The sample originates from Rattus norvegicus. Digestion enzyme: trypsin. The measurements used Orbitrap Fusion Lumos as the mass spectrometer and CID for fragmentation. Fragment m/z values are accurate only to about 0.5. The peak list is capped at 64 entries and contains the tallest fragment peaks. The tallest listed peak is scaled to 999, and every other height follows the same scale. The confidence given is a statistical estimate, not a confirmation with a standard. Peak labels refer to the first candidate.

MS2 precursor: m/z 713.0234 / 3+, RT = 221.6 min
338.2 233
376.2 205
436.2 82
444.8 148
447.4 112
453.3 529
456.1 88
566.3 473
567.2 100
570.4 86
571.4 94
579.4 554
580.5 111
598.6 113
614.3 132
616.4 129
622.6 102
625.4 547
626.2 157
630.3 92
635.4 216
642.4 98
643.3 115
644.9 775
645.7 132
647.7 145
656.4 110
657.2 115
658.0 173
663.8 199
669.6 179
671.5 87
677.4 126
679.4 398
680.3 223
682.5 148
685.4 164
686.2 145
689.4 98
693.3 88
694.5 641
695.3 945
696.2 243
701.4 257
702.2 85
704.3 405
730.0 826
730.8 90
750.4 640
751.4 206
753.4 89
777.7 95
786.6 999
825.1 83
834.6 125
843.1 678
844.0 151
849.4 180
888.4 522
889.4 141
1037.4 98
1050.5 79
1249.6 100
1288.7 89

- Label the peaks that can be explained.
  338.2 = y2, 453.3 = y3, 566.3 = y4, 679.4 = y5, 750.4 = y6, 849.4 = y7, 1037.4 = y9, 1249.6 = y11, 682.5 = y12^2, 643.3 = b4, 888.4 = b6, 579.4 = b9^2, 1288.7 = b10, 644.9 = b10^2, 694.5 = b11^2, 730.0 = b12^2, 786.6 = b13^2, 843.1 = b14^2, 570.4 = b9-18^2, 685.4 = b11-18^2, 625.4 = y11^2 or b4-18, 567.2 = y4 13C, 680.3 = y5 13C, 751.4 = y6 13C, 889.4 = b6 13C

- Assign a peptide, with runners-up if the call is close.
  1. [+229.1629]-IGENMNPDGMVALLDYR: very strong, 99%

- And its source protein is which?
  Translationally-controlled tumor protein (Tpt1, P63029), residues 136 to 152; it is shared, with other genes numbering 1.

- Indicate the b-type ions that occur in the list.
  b4, b6, b9, b10, b11, b12, b13 and b14.

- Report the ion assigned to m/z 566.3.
  m/z 566.3 is assigned as y4, that is, the last 4 residues (LDYR), charge 1+.

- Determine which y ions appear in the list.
  y2, y3, y4, y5, y6, y7, y9, y11 and y12.